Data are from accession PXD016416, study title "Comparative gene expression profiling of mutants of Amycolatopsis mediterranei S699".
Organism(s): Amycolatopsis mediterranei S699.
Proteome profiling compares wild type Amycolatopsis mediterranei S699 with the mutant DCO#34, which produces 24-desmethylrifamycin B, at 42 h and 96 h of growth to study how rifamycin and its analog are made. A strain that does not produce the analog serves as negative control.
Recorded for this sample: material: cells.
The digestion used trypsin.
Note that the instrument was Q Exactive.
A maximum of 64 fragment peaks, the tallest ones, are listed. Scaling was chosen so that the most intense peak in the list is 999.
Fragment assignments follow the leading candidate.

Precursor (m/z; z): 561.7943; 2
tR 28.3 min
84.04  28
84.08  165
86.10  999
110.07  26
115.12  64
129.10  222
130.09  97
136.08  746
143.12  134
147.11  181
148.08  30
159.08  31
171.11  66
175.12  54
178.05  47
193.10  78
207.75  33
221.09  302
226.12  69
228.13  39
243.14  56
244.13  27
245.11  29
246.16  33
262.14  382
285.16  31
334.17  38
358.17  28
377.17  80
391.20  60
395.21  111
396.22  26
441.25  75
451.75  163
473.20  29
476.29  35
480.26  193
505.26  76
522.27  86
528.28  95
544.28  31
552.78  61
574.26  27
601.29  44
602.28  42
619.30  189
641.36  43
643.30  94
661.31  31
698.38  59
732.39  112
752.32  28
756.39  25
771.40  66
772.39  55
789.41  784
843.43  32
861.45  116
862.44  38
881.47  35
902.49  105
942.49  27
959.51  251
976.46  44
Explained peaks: {"147.11": "y1", "262.14": "y2", "377.17": "y3", "505.26": "y4", "619.30": "y5", "732.39": "y6", "789.41": "y7", "395.21": "y7++", "902.49": "y8", "451.75": "y8++", "959.51": "y9", "480.26": "y9++", "221.09": "b2", "334.17": "b3", "391.20": "b4", "861.45": "b8", "976.46": "b9", "129.10": "y1-H2O", "130.09": "y1-NH3", "244.13": "y2-H2O", "245.11": "y2-NH3", "602.28": "y5-NH3", "771.40": "y7-H2O", "772.39": "y7-NH3", "942.49": "y9-NH3", "601.29": "b6-NH3", "843.43": "b8-H2O", "193.10": "a2", "552.78": "precursor-H2O++", "143.12": "GI-CO internal", "171.11": "GI internal", "228.13": "LN internal", "243.14": "NK internal", "285.16": "GLN internal", "358.17": "NKD internal", "473.20": "NKDD internal", "84.08": "imm K-NH3", "86.10": "imm L/I", "136.08": "imm Y"}
Peptide matches: {"YGIGLNKDDK": "99%"}
Theoretical neutral mass: 1121.5717 Da
Error: +2.1 ppm
Explained intensity: 85%
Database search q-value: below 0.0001
Neutral mass: 1121.574 Da
Residues whose order the peaks leave open: none